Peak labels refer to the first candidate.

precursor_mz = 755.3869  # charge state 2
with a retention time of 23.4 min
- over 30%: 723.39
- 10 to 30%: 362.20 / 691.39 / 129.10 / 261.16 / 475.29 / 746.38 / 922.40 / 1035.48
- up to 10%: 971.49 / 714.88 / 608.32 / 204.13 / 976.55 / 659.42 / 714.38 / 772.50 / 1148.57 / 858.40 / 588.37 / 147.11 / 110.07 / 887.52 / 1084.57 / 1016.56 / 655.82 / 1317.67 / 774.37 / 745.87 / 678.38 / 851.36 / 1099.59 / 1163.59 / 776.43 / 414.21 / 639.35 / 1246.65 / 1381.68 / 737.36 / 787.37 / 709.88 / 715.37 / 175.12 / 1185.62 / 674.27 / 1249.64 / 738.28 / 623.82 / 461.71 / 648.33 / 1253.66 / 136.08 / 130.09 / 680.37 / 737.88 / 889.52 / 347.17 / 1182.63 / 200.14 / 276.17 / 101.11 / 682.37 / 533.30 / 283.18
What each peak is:
  147.11 y1
  204.13 y2
  261.16 y3
  362.20 y4
  475.29 y5
  588.37 y6
  772.50 y8
  887.52 y9
  1016.56 y10
  1163.59 y11
  655.82 y12(2+)
  1381.68 y13
  200.14 b2
  347.17 b3
  738.28 b6
  851.36 b7
  922.40 b8
  461.71 b8(2+)
  1035.48 b9
  1148.57 b10
  129.10 y1-18
  130.09 y1-17
  1099.59 y11-64
  623.82 y12-64(2+)
  1317.67 y13-64
  283.18 b3-64
  787.37 b7-64
  858.40 b8-64
  971.49 b9-64
  1084.57 b10-64
  1185.62 b11-64
  101.11 a1
  723.39 precursor-64(2+)
  746.38 precursor-18(2+)
Assignment: KAM(+15.99)M(+15.99)EDIAILTGGK
Est. probability: 0.99
Modifications: oxidation on M3 and oxidation on M4
Calculated mass: 1508.7579 Da
Error: +0.9 ppm
Explained intensity: 73%
Protein: Chaperonin GroEL (groEL, B2UKV8)
Position in protein: 285-298
Species: Akkermansia muciniphila

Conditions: The biological source of the sample is Akkermansia muciniphila ATCC BAA-835. Conditions of this sample: strain: MucT (ATCC BAA-835); material: cells; medium: basal medium; treatment: vehicle control; time: 21 h. For digestion, trypsin was used. The instrument was Orbitrap Exploris 480, and the fragmentation method was HCD.